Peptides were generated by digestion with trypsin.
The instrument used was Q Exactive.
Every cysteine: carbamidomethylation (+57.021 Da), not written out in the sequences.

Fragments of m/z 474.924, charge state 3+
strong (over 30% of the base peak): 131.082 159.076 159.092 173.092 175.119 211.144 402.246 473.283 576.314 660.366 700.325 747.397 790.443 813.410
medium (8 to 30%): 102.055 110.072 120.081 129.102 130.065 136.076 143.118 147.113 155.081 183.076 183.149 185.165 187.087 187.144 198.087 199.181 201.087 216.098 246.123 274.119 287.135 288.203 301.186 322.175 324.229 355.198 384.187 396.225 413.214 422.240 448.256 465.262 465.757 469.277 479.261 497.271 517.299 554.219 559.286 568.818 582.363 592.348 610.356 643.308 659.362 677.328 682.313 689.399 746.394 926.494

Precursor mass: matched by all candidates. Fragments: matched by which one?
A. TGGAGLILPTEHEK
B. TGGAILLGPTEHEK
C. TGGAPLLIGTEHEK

C = TGGAPLLIGTEHEK. The number of matched b and y ions is 7 for A, 7 for B and 13 for C.

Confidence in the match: 99%
Annotated peaks: 700.33 = y6 | 131.08 = a2 | 159.08 = b2 | 813.41 = y7 | 926.49 = y8 | 110.07 = imm H | 216.10 = b3 | 497.27 = b6 | 129.10 = y1-H2O | 413.21 = y3 | 568.82 = y10²⁺ | 147.11 = y1 | 324.23 = internal PLL | 287.14 = b4 | 592.35 = b7-H2O | 610.36 = b7 | 102.06 = imm E | 479.26 = b6-H2O | 643.31 = y5 | 384.19 = b5 | 198.09 = b3-H2O | 682.31 = y6-H2O | 469.28 = a6 | 582.36 = a7
Another precursor seems to contribute: EASWANIR (2+, m/z 473.74): 175.12 = y1 | 201.09 = b2 | 288.20 = y2 | 402.25 = y3 | 473.28 = y4 | 659.36 = y5 | 746.39 = y6